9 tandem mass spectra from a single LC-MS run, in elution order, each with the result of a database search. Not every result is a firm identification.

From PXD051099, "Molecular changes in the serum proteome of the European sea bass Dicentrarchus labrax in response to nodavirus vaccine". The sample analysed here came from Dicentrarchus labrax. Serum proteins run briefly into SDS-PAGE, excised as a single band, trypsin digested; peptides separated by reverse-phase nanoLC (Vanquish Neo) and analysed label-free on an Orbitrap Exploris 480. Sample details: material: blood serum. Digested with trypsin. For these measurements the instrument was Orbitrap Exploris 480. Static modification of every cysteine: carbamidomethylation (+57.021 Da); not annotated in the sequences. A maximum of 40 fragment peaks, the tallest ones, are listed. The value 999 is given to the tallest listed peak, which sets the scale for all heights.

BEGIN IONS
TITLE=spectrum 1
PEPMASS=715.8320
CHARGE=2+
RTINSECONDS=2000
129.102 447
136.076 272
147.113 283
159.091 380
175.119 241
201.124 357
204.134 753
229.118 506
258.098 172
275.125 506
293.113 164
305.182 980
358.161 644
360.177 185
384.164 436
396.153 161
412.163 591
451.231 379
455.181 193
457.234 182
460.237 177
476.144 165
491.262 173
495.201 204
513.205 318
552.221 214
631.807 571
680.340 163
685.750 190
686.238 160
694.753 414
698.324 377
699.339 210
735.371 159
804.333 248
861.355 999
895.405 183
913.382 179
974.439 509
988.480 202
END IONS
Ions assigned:
ion	m/z
y1 +R	175.119
y7	804.333
y8 +G	861.355
y9 +I	974.439
b2 +VE	229.118
b3 +E	358.161
b4 +V	457.234
a2	201.124
Assignment: VEEVIGGGPECQ(+0.98)R, strong
Formula: C58H95N17O23S
Theoretical neutral mass: 1429.6507 Da
Neutral mass: 1429.649 Da

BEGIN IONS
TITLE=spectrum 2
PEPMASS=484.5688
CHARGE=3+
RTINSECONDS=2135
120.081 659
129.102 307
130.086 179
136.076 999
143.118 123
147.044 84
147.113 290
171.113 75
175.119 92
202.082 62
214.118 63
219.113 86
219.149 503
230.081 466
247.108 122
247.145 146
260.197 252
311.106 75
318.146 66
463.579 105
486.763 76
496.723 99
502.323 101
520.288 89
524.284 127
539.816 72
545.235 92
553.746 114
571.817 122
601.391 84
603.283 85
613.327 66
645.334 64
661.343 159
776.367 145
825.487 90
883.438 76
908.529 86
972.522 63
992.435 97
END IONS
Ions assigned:
ion	m/z
y1 +R	175.119
y4 +FTT	524.284
y5 +H	661.343
y6 +N(+0.98)	776.367
y8 +SE	992.435
y8^2+	496.723
y9^2+ +N	553.746
y10^2+ +V	603.283
b2 +FV	247.145
y9-NH3^2+	545.235
a2	219.149
immonium F	120.081
Assignment: FVVNSEN(+0.98)HFTTR, very strong
Formula: C64H94N18O21
Theoretical neutral mass: 1450.6841 Da
Neutral mass: 1450.685 Da

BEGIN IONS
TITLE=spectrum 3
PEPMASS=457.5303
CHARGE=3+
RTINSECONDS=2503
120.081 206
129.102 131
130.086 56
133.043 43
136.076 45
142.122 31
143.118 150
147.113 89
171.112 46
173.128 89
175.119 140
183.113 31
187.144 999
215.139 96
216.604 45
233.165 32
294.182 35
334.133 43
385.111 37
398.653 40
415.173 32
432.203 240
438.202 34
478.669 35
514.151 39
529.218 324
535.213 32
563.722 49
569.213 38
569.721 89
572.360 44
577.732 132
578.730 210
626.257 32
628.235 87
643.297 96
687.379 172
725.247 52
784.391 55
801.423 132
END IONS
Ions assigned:
ion	m/z
y1 +R	175.119
y3 +PC	432.203
y3^2+	216.604
y5 +PN	643.297
y6^2+ +E(+23.96)	398.653
y7^2+ +C	478.669
y8^2+ +L	535.213
y9^2+ +S	578.730
b2 +TL	215.139
y3-NH3	415.173
y4-NH3	529.218
y9-H2O^2+	569.721
a2	187.144
internal SLCE(+23.96)	514.151
immonium C(cam)	133.043
Assignment: TLSLCEPNPCR, carrying an aluminium ion in place of three protons (+23.958 Da) at an undetermined site, strong
Neutral mass: 1369.569 Da

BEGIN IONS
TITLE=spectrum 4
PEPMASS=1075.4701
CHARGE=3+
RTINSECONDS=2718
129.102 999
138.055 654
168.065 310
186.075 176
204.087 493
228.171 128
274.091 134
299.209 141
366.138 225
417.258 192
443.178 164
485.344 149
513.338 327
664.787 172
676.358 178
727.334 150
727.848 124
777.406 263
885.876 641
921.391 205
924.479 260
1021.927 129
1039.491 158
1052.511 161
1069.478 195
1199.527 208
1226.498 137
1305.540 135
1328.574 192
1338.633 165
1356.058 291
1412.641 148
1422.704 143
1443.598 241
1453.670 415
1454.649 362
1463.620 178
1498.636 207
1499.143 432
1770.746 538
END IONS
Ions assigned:
ion	m/z
y3 +NRK	417.258
y5 +CV	676.358
y6 +T	777.406
y7 +F	924.479
y8 +D	1039.491
y9 +C	1199.527
y10 +E	1328.574
y10^2+	664.787
y11 +D	1443.598
y14 +PTE	1770.746
y14^2+	885.876
y15^2+ +A	921.391
y17^2+ +SN	1021.927
y22^2+	1356.058
y25^2+ +ATI	1498.636
b2 +KV	228.171
b3 +A	299.209
b5 +TI	513.338
b9	1052.511
b13	1453.670
b13^2+	727.334
y1-H2O	129.102
a5	485.344
prec-NH3^3+	1069.478
internal PTED	443.178
y25^2+ isotope	1499.143
Assignment: KVATITCYDESNAPTEDECDFTCVNRK via the M+1 peak, very strong
Formula: C132H207N37O51S3
Theoretical neutral mass: 3222.3904 Da
Neutral mass: 3223.388 Da (M+1 peak)

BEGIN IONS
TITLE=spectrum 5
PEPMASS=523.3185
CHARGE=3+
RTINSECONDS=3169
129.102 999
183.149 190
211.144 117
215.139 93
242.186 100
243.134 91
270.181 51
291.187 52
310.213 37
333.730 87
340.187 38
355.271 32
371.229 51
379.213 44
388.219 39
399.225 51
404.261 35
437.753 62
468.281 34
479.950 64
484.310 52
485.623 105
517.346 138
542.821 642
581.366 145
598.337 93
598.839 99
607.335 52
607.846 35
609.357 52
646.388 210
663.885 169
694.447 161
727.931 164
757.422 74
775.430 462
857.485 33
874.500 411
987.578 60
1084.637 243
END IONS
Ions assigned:
ion	m/z
y3 +RTK	404.261
y4 +L	517.346
y5 +E	646.388
y6 +E	775.430
y6^2+	388.219
y7 +V	874.500
y7^2+	437.753
y8 +I	987.578
y9 +P	1084.637
y9^2+	542.821
y11^2+ +LE	663.885
b2 +VK(+14.02)	242.186
b3 +L	355.271
b4 +E	484.310
b5 +P	581.366
b5^2+	291.187
b6 +I	694.447
y1-H2O	129.102
y6-H2O	757.422
y6-H2O^2+	379.213
y10-H2O^2+	598.337
internal PI-CO	183.149
internal PI	211.144
internal LE-CO	215.139
internal LE	243.134
internal PIV	310.213
internal LEP	340.187
y10-H2O^2+ isotope	598.839
Assignment: VK(+14.02)LEPIVEELRTK, moderate
Neutral mass: 1566.934 Da

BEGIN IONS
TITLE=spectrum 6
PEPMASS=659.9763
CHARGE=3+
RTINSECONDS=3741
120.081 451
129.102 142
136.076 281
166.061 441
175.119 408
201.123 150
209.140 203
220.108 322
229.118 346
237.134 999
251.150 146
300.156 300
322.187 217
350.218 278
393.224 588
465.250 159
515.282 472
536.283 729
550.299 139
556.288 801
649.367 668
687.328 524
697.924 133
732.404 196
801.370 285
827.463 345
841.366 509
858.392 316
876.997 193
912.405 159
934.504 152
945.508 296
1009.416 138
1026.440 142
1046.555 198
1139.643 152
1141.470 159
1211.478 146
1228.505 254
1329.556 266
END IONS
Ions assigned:
ion	m/z
y1 +R	175.119
y2 +F	322.187
y3 +A	393.224
y4 +Y	556.288
y5 +M	687.328
y7 +GN(-17.03)	841.366
y8 +A	912.405
y9 +N	1026.440
y10 +D	1141.470
y11 +S	1228.505
y12 +T	1329.556
b2 +VH	237.134
b3 +L	350.218
b4 +D	465.250
b5 +A	536.283
b6 +I	649.367
y9-NH3	1009.416
y11-NH3	1211.478
b7-H2O	732.404
a2	209.140
internal LD-CO	201.123
internal LD	229.118
internal HL	251.150
internal LDA	300.156
immonium F	120.081
immonium Y	136.076
Assignment: VHLDAITSDNAGN(-17.03)MYAFR, very weak or VHLDAITSDN(-17.03)AGNMYAFR, very weak
Same sequence; the site is what is uncertain.
Neutral mass: 1976.907 Da

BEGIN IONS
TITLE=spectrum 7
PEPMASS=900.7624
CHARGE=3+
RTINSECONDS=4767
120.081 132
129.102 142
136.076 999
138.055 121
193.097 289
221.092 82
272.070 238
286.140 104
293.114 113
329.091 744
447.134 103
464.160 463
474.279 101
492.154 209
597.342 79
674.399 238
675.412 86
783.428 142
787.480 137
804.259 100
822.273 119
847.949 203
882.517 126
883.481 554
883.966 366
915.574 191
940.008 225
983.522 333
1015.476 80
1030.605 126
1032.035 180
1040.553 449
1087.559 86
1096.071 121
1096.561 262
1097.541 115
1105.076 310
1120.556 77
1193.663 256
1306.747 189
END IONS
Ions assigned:
ion	m/z
y4	474.279
y6 +SL	674.399
y7 +I	787.480
y8 +K	915.574
y9 +D	1030.605
y10 +Y	1193.663
y10^2+	597.342
y11 +I	1306.747
y13^2+ +CV	783.428
y14^2+ +E	847.949
y16^2+ +LA	940.008
y17^2+ +S	983.522
y18^2+ +N	1040.553
y19^2+ +E	1105.076
b2 +CQ(-17.03)	272.070
b3 +G	329.091
b4 +Y	492.154
b7 +ENS	822.273
y1-H2O	129.102
y18-NH3^2+	1032.035
y19-H2O^2+	1096.071
y19-NH3^2+	1096.561
b7-H2O	804.259
a4	464.160
internal GY-CO	193.097
internal GY	221.092
internal YE	293.114
immonium Y	136.076
Assignment: CQ(-17.03)GYENSLAECVIYDKISLGNRK, moderate
Neutral mass: 2699.265 Da

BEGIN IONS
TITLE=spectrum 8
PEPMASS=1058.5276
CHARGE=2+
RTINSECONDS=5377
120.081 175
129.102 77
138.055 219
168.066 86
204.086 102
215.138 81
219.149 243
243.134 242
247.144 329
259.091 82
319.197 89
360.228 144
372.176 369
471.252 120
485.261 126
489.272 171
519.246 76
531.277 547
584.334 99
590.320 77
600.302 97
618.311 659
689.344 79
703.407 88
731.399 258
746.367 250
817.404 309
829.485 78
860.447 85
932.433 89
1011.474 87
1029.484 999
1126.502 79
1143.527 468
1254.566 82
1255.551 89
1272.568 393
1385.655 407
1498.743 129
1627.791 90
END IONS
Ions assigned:
ion	m/z
y3 +ATK	319.197
y5 +PD	531.277
y7 +AS	689.344
y8 +G	746.367
y9 +A	817.404
y10 +D	932.433
y11 +P	1029.484
y12 +N	1143.527
y13 +E	1272.568
y14 +L	1385.655
y16 +EI	1627.791
b2 +FV	247.144
b3 +L	360.228
b4 +E	489.272
b5 +E	618.311
b6 +I	731.399
b14	1498.743
y1-H2O	129.102
y11-H2O	1011.474
y12-NH3	1126.502
y13-H2O	1254.566
y13-NH3	1255.551
b5-H2O	600.302
a2	219.149
a5	590.320
a6	703.407
internal LE-CO	215.138
internal LE	243.134
internal EE	259.091
internal LEE	372.176
internal LEEI	485.261
immonium F	120.081
Assignment: FVLEEILENPDAGASPDATK, moderate
Neutral mass: 2115.041 Da

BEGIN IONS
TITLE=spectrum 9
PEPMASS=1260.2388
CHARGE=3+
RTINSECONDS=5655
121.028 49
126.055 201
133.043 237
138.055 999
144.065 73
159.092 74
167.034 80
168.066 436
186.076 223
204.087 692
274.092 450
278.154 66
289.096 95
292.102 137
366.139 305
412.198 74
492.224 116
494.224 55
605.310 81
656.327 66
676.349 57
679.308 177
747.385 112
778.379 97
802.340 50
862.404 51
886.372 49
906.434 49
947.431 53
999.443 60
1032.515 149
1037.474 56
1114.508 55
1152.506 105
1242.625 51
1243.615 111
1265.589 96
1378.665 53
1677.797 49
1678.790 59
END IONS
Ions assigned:
ion	m/z
y2 +MK	278.154
y4 +TD	494.224
y6 +GQ	679.308
y7 +V	778.379
y8 +Q	906.434
y9 +M	1037.474
y10 +D	1152.506
y11 +L	1265.589
y12 +L	1378.665
y15 +GNQ	1677.797
y15 isotope	1678.790
Assignment: SDVNTDTTSLPNSDM(+15.99)LQTYGNQLLDMQVGQTDMK via the M+2 peak, strong
Formula: C154H250N42O62S3
Theoretical neutral mass: 3775.6863 Da
Neutral mass: 3777.695 Da (M+2 peak)